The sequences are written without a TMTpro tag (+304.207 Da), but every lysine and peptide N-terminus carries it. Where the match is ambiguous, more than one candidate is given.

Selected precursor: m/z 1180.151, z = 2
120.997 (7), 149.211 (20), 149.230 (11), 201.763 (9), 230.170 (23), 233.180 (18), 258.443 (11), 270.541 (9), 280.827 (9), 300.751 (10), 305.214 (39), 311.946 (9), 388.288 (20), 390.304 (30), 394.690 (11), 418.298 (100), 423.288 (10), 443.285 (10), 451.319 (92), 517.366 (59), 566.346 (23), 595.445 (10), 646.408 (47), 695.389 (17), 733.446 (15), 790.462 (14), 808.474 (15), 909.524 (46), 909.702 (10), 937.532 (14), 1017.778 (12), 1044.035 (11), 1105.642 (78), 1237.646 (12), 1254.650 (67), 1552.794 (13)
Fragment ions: 305.214: tag ion, 390.304: a1+, 418.298: b1+, 451.319: y1+, 517.366: b2+, 566.346: y2+, 646.408: b3+, 695.389: y3+, 733.446: b4+, 790.462: b5+, 808.474: y4+, 909.524: y5+, 937.532: b6+, 1105.642: y7+, 1254.650: b9+, 1552.794: y11-NH3+
ID: LVESGFTTDPVTIEN(deam)K - 99%
Molecular formula: C93[13C]14H173N19[15N]4O35
Calculated mass: 2358.2816 Da
Bond coverage: 12 of 15
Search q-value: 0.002
Protein match: Immunoglobulin heavy constant mu (Ighm, P01872)
Location: 155-170
Precursor neutral mass: 2358.287 Da
Order not fixed by the main ion series: T7-D9, P10-V11

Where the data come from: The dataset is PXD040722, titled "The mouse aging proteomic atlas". The sample analysed here came from Mus musculus. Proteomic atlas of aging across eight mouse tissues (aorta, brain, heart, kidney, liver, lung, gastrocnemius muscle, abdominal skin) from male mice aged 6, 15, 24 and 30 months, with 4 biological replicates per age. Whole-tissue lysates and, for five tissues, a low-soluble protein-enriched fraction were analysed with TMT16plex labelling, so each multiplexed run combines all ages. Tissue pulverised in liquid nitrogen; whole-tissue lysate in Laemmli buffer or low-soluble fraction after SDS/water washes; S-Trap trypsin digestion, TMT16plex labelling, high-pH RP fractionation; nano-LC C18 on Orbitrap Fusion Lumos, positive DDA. Experimental condition: strain: C57BL/6J; genotype: wild type; mixed in run: ages 6, 15, 24 and 30 months. Digestion of the proteins employed trypsin. Data acquired on Orbitrap Fusion Lumos.